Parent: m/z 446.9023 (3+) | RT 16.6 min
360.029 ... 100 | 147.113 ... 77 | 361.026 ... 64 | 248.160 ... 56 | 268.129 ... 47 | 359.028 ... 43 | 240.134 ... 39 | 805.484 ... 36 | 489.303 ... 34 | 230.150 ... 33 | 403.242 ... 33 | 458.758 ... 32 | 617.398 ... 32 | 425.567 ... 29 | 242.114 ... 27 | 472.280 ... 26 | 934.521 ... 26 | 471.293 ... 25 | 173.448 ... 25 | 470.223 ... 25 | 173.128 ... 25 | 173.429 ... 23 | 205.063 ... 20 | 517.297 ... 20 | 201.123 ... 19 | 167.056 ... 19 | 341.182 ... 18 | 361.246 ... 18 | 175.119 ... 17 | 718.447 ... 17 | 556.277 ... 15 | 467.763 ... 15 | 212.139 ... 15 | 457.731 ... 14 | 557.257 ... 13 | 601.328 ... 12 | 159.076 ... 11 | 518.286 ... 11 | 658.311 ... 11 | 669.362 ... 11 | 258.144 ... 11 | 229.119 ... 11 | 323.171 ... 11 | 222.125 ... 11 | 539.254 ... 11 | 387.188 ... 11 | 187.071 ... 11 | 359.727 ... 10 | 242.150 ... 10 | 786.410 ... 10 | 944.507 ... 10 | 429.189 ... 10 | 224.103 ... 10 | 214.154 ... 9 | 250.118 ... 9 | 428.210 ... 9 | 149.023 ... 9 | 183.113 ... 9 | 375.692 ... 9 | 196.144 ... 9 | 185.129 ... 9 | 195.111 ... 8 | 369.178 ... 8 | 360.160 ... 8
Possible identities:
1) M[Oxidation]GTVESTKQITK - near certain, 99%
Theoretical neutral mass: 1337.6861 Da
Protein match: ATP synthase gamma chain (atpG, Q180W7)
Residues: 13-24
Taxon: Clostridioides difficile
Ion assignments: 147.113 [y1] | 205.063 [b2] | 230.150 [y2-H2O] | 240.134 [internal GTV-H2O] | 242.114 [b3-CH4SO] | 248.160 [y2] | 258.144 [internal GTV] | 341.182 [b4-CH4SO] | 359.727 [y6++] | 361.246 [y3] | 387.188 [internal GTVE] | 403.242 [y7++] | 425.567 [parent-CH4SO+++] | 458.758 [y8-H2O++] | 467.763 [y8++] | 470.223 [b5-CH4SO] | 471.293 [y4-H2O] | 472.280 [y4-NH3] | 489.303 [y4] | 517.297 [y9++] | 557.257 [b6-CH4SO] | 617.398 [y5] | 718.447 [y6] | 805.484 [y7] | 934.521 [y8]

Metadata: Source species: Clostridioides difficile 630. Sample details: strain: 630; material: cell lysate; extract: RNA-bait pull-down eluate (streptavidin beads). Protease for the digest: trypsin. MS/MS on Orbitrap Fusion, fragmentation by HCD.